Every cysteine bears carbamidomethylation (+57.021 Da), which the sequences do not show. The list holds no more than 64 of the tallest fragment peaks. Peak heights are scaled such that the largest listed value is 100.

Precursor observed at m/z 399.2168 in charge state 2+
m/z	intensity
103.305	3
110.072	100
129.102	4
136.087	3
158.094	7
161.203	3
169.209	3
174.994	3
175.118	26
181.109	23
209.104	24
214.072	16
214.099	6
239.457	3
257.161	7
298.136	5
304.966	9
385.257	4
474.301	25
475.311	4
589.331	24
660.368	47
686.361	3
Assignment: HADSIVR (99%)
Chemical formula: C33H56N12O11; Calculated mass: 796.4192 Da; Precursor mass error: -0.1 ppm; Source protein: GMP synthase [glutamine-hydrolyzing] (guaA, P9WMS7); Protein positions: 425-431; Measured neutral mass: 796.419 Da; Order not fixed by the main ion series: S4-V6
Marked peaks: 110.072 (imm(H)); 158.094 (y1-NH3); 175.118 (y1); 181.109 (a2); 209.104 (b2); 257.161 (y2-NH3); 474.301 (y4); 589.331 (y5); 660.368 (y6)

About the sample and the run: The sample was taken from Mycobacterium tuberculosis. Recorded for this sample: material: cells; medium: Middlebrook 7H9 with OADC; extract: whole-cell lysate, in-gel trypsin digest. The digestion used trypsin. The peptides were measured on Q Exactive.